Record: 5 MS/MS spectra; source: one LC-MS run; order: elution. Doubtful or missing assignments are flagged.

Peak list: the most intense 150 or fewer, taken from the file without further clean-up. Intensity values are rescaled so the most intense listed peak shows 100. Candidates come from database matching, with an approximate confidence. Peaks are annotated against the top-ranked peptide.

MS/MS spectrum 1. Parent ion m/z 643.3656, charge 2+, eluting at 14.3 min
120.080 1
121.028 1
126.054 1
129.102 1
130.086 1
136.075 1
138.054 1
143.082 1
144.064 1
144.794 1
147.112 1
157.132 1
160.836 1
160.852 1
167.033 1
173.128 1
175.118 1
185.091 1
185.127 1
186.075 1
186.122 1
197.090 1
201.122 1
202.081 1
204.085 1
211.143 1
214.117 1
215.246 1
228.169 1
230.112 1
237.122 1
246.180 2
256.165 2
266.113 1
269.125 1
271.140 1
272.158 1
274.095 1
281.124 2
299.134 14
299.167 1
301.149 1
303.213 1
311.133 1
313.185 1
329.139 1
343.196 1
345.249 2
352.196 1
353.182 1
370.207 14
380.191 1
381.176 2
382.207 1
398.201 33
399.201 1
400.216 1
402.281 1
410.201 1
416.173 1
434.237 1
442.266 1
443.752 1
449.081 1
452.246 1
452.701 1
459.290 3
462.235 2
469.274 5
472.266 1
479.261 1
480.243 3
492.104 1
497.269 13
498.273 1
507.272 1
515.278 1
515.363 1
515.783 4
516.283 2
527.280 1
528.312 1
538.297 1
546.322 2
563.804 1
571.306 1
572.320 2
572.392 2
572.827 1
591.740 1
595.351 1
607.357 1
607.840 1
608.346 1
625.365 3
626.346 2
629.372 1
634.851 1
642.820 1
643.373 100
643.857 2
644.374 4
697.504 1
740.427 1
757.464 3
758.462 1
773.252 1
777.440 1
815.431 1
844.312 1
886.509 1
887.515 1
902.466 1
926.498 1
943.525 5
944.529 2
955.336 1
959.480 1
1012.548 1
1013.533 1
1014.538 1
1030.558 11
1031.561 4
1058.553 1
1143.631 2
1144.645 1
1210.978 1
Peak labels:
ion	m/z
y1-H2O	129.102
y1-NH3	130.086
b1	143.082
y1	147.112
a2	228.169
b2	256.165
y2	303.213
int. NVV	313.185
b3-H2O	352.196
b3-NH3	353.182
b3	370.207
y3	402.281
int. NTEA	416.173
y9-NH3²⁺	507.272
y9²⁺	515.783
y9²⁺+i	516.283
y10²⁺	572.320
y10²⁺+i	572.827
parent-NH3²⁺	634.851
y9-H2O	1012.548
y9-NH3	1013.533
y9-NH3+i	1014.538
y9	1030.558
y9+i	1031.561
First choice: [+43.0058]-VLNTEANVVRK
ID confidence: highly likely
Bond coverage: 6 of 10 | Organism: Homo sapiens

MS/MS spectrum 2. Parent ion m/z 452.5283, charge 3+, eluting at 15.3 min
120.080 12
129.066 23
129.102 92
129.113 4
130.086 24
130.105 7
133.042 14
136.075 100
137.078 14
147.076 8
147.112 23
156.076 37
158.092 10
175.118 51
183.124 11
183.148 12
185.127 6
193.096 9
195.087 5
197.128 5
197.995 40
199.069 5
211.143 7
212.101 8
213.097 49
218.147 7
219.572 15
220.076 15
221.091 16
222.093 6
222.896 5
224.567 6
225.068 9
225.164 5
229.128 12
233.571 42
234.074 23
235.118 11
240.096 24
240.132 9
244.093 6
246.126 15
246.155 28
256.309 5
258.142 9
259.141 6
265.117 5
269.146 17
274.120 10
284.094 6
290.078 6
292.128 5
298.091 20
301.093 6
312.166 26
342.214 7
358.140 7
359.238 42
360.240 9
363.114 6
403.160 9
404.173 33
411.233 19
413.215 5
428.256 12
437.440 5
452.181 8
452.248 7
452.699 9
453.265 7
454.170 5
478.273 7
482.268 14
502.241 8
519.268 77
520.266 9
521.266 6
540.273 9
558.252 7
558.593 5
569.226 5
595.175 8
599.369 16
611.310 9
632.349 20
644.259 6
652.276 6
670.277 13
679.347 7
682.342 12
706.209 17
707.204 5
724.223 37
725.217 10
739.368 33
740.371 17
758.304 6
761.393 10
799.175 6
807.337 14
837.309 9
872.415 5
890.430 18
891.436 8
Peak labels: none made
First choice: none found

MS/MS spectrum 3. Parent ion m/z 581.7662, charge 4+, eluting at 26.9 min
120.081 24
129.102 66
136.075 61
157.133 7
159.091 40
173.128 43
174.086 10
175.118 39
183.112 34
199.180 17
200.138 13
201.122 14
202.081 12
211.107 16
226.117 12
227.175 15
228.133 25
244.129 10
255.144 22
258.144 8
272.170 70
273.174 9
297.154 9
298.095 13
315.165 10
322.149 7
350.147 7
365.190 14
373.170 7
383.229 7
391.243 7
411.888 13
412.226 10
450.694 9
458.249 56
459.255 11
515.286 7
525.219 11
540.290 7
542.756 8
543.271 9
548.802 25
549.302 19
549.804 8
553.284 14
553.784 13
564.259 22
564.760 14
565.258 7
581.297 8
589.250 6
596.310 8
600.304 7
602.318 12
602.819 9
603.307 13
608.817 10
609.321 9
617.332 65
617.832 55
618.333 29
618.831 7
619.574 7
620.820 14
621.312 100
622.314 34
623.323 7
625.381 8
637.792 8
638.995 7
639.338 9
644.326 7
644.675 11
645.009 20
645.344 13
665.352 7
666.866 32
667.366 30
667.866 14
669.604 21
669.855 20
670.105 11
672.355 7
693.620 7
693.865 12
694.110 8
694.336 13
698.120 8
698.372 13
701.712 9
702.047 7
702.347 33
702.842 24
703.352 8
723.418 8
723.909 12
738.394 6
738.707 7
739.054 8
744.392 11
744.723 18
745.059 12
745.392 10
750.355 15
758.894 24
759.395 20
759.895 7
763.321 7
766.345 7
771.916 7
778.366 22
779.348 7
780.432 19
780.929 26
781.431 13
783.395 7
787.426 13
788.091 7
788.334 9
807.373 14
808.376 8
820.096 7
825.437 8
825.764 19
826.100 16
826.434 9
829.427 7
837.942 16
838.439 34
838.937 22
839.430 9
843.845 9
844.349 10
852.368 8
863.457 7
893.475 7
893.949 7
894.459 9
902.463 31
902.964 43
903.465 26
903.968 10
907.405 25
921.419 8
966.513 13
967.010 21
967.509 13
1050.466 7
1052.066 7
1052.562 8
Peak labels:
ion	m/z
Imm-F	120.081
Imm-Y	136.075
Imm-W	159.091
y1	175.118
a2	200.138
b2	228.133
y2-NH3	255.144
y2	272.170
y2+i	273.174
int. PHD	350.147
b3	365.190
y3	458.249
y3+i	459.255
b4	525.219
b9²⁺	564.259
b9²⁺+i	564.760
b9²⁺+2i	565.258
y4	621.312
y4+i	622.314
y4+2i	623.323
b10²⁺	637.792
y5	750.355
b6	778.366
y6	807.373
y6+i	808.376
b14-NH3²⁺	843.845
b14-NH3²⁺+i	844.349
b14²⁺	852.368
y7	921.419
y8	1050.466
First choice: [+43.0058]-AIHC[+57.0215]PRPHDFENGEYWPR
ID confidence: highly likely
Bond coverage: 13 of 17 | Organism: Homo sapiens

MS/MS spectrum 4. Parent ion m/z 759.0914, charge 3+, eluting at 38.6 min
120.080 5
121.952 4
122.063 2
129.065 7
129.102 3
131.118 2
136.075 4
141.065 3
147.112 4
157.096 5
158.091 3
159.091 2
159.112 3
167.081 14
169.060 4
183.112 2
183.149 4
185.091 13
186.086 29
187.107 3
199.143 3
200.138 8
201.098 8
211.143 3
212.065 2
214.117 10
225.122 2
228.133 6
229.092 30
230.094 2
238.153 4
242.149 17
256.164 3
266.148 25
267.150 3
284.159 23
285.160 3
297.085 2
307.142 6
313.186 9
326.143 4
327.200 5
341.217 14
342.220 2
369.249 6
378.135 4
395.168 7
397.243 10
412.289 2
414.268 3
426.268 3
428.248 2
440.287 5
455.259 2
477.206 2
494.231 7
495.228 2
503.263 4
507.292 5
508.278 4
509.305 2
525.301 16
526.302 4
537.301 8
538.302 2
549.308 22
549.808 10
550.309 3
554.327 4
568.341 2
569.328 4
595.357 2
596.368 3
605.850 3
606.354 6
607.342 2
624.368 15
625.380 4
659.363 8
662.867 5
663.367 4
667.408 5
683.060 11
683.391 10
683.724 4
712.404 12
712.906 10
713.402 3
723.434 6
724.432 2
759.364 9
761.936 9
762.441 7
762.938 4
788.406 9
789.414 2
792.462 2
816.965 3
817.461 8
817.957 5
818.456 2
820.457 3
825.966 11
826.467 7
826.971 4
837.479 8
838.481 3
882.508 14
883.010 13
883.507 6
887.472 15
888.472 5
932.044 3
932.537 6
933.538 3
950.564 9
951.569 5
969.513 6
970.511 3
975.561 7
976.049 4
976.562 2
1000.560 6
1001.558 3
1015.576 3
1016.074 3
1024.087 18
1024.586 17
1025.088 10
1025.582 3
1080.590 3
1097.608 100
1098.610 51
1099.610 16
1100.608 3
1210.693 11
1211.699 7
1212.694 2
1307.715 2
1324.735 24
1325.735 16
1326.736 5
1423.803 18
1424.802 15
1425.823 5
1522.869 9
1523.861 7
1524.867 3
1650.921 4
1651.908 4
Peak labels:
ion	m/z
y1-H2O	129.102
y1	147.112
int. PS-CO	157.096
int. SV-CO	159.112
int. PS-H2O	167.081
int. LP-CO	183.149
int. PS	185.091
int. SV	187.107
int. VV	199.143
int. QV-CO	200.138
a2	201.098
int. LP	211.143
b2-NH3	212.065
int. VN	214.117
int. QV	228.133
b2	229.092
b2+i	230.094
int. LQ	242.149
int. PSV-H2O	266.148
int. PSV-H2O+i	267.150
int. PSV	284.159
int. PSV+i	285.160
y2	307.142
int. VVN	313.186
b3	326.143
int. QVV	327.200
int. VLQ	341.217
int. VLQ+i	342.220
b4-H2O	395.168
int. PSVL	397.243
int. VVNL	426.268
int. SVLQ	428.248
int. VLQV	440.287
b5-H2O	494.231
y4	503.263
int. PSVLQ	525.301
int. PSVLQ+i	526.302
y9²⁺	549.308
y9²⁺+i	549.808
y9²⁺+2i	550.309
int. PIVER	595.357
y10²⁺	605.850
int. PSVLQV	624.368
y5	659.363
y11²⁺	662.867
y11²⁺+i	663.367
y18³⁺	683.060
y18³⁺+i	683.391
y18³⁺+2i	683.724
y12²⁺	712.404
y12²⁺+i	712.906
y12²⁺+2i	713.402
y13²⁺	761.936
y13²⁺+i	762.441
y13²⁺+2i	762.938
y6	788.406
y6+i	789.414
y14-H2O²⁺	816.965
y14-NH3²⁺	817.461
y14-NH3²⁺+i	817.957
y14-NH3²⁺+2i	818.456
y14²⁺	825.966
y14²⁺+i	826.467
y14²⁺+2i	826.971
y15²⁺	882.508
y15²⁺+i	883.010
y15²⁺+2i	883.507
y7	887.472
y7+i	888.472
y16²⁺	932.044
y17²⁺	975.561
b18-H2O²⁺	976.049
y8	1000.560
y8+i	1001.558
y18-NH3²⁺	1015.576
y18-NH3²⁺+i	1016.074
y18²⁺	1024.087
y18²⁺+i	1024.586
y18²⁺+2i	1025.088
y18²⁺+3i	1025.582
y9-NH3	1080.590
y9	1097.608
y9+i	1098.610
y9+2i	1099.610
y9+3i	1100.608
y10	1210.693
y10+i	1211.699
y10+2i	1212.694
y11-NH3	1307.715
y11	1324.735
y11+i	1325.735
y11+2i	1326.736
y12	1423.803
y12+i	1424.802
y13	1522.869
y13+i	1523.861
y13+2i	1524.867
y14	1650.921
First choice: [+43.0058]-GQPSVLQVVNLPIVERPVC[+57.0215]K
ID confidence: highly likely
Bond coverage: 17 of 19 | Organism: Homo sapiens

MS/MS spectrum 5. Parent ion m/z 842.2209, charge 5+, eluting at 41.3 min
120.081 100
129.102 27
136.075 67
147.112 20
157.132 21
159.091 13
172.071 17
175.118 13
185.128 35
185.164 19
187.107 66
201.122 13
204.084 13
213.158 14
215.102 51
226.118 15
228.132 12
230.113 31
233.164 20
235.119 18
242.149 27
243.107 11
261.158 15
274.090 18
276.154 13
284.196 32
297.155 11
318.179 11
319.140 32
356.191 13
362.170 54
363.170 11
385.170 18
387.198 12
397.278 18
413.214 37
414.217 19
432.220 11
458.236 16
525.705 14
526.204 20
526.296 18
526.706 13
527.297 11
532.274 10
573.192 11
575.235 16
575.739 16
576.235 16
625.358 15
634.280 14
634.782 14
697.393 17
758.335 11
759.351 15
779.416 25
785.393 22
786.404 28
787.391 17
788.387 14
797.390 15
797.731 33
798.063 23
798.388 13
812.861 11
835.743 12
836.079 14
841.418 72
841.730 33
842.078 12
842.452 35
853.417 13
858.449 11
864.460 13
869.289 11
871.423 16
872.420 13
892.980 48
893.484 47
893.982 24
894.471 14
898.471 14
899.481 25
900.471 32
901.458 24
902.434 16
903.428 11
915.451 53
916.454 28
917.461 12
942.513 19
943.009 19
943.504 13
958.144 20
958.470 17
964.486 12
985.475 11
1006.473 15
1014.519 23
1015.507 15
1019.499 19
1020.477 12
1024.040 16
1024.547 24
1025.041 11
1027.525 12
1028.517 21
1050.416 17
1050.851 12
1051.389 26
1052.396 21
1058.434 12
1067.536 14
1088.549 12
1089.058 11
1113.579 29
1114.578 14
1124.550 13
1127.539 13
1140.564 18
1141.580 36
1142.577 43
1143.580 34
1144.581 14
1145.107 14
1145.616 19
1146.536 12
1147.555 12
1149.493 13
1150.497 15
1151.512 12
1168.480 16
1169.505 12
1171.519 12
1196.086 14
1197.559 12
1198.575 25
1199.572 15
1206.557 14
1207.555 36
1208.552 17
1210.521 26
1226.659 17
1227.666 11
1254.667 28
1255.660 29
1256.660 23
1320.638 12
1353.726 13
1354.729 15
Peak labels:
ion	m/z
Imm-F	120.081
y1-H2O	129.102
Imm-Y	136.075
y1	147.112
b2	172.071
int. GGI	228.132
b3	319.140
b4	432.220
y8²⁺	458.236
y14²⁺	779.416
y16²⁺	864.460
y17²⁺	892.980
y17²⁺+i	893.484
y17²⁺+2i	893.982
y8	915.451
y8+i	916.454
y8+2i	917.461
y18²⁺	942.513
y18²⁺+i	943.009
y18²⁺+2i	943.504
y9	1014.519
y19²⁺	1024.040
y19²⁺+i	1024.547
y19²⁺+2i	1025.041
y10	1113.579
y10+i	1114.578
y21²⁺	1145.107
y21²⁺+i	1145.616
y11	1226.659
y11+i	1227.666
First choice: GNFLAANDQELDC[+57.0215]DILQLEYVGGISMLIVVPHKMSGMK at M+1
ID confidence: highly likely
Bond coverage: 14 of 37 | Organism: Homo sapiens

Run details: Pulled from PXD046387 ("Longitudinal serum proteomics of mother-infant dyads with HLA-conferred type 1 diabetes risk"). Species of origin: Homo sapiens. Cleavage enzyme: trypsin. Instrument: Q Exactive HF, HCD.